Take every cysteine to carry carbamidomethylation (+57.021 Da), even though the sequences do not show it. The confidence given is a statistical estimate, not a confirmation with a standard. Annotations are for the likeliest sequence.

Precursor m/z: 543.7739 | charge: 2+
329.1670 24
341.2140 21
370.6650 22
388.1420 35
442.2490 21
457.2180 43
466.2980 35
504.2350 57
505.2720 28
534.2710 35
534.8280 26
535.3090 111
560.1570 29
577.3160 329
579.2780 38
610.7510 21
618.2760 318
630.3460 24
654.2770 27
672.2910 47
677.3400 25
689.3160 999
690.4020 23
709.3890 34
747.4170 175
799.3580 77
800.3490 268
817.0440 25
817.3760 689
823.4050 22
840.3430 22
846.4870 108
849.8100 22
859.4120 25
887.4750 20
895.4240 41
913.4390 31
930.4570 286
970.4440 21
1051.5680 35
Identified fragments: 504.2350 (y4); 618.2760 (y5 +N); 689.3160 (y6 +A); 817.3760 (y7 +Q); 930.4570 (y8 +L); 388.1420 (y3-NH3); 672.2910 (y6-NH3); 799.3580 (y7-H2O); 800.3490 (y7-NH3); 913.4390 (y8-NH3); 457.2180 (y8-NH3 2+); 895.4240 (b9-NH3); 341.2140 (int(VLQ))
Best hit: GVLQANVDDR
Assignment confidence: 99%
Close rivals: n/a
Modifications: none
Molecular formula: C44H75N15O17
Bond coverage: 5 of 9
Organism: Periconia digitata
Measured neutral mass: 1085.533 Da
Order taken from the database: G1-V2, V7-R10

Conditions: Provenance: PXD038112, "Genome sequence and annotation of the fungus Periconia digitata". Organism: Periconia digitata. The protein sample was treated with trypsin for digestion. The spectra were recorded on timsTOF Pro.